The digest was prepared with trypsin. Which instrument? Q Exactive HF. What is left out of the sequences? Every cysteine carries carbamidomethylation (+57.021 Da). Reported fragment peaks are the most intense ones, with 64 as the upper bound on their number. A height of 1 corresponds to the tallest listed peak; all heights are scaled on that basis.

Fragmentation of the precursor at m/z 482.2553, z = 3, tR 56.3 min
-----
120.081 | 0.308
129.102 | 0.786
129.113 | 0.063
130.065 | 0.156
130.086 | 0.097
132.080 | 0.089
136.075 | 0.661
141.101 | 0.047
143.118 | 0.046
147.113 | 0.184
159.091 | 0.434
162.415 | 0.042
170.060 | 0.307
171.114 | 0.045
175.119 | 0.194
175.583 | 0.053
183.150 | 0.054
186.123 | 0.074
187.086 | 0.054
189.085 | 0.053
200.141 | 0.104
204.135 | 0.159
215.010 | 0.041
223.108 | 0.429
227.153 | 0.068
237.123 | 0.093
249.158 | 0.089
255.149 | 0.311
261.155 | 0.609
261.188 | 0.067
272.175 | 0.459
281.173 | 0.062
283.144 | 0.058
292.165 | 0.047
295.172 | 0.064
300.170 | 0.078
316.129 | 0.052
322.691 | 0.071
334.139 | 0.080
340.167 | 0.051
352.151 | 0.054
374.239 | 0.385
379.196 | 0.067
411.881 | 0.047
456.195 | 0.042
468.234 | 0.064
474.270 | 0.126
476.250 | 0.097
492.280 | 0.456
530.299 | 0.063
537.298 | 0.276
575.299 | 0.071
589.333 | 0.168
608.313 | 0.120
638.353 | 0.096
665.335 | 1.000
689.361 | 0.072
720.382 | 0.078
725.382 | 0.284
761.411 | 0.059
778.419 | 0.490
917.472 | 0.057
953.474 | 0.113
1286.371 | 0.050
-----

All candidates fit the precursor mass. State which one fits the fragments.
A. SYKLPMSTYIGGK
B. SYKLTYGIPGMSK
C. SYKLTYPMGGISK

A, sequence SYKLPMSTYIGGK.

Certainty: 0.99
Peak identities:
ion	m/z
y1-18	129.102
y1-17	130.086
imm(Y)	136.075
y1	147.113
y2-18	186.123
y2	204.135
a2	223.108
y3	261.155
b5^2	295.172
internal STY-18	334.139
internal STY	352.151
y4	374.239
b3	379.196
y9-18^2	468.234
b4-18	474.270
p-18^3	476.250
b4	492.280
y5	537.298
b5	589.333
y6	638.353
y7	725.382
y9	953.474